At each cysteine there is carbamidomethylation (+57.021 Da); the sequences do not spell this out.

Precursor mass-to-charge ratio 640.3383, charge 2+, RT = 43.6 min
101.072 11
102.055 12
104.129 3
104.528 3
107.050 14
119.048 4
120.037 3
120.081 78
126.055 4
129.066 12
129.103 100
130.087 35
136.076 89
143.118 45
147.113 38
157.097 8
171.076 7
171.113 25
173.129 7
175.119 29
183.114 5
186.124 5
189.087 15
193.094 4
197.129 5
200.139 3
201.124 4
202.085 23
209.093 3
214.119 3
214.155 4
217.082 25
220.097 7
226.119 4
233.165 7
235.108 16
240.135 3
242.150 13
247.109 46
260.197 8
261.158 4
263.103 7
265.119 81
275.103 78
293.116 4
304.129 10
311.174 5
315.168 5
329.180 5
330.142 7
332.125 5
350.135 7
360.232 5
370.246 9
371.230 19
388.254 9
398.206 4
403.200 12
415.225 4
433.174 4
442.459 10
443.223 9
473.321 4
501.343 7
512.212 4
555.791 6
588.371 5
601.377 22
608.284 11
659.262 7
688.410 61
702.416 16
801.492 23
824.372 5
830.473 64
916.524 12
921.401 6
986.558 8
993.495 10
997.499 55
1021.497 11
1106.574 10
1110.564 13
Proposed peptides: {"TDFDLSGAIGKR": 0.98}
Molecular formula: C55H90N16O19 | Calculated mass: 1278.6568 Da | Mass error: +4.1 ppm | Explained intensity: 20% | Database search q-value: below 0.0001 | Source protein: Glycine--tRNA ligase (glyQS, A0A0B7GZ58) | Observed mass: 1278.662 Da | Order taken from the database: T1-D2, G7-A8, G10-K11
Peaks accounted for:
  120.081 imm. F
  175.119 y1
  189.087 a2
  217.082 b2
  360.232 y3
  473.321 y4
  601.377 y6
  688.410 y7
  801.492 y8
  916.524 y9
Further peaks fit a co-eluting peptide: EYGVGANSLQLK, charge 2, m/z 639.84; its peaks: y1 147.113, y2 260.197, b2 293.116, b3 350.135, y3 388.254, y4 501.343, y5 588.371, y6 702.416, y8 830.473, y10 986.558

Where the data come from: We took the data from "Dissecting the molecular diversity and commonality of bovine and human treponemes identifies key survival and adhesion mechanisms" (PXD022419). Recorded for this sample: material: cell pellet. Protein cleavage by trypsin. Acquisition was done on Q Exactive.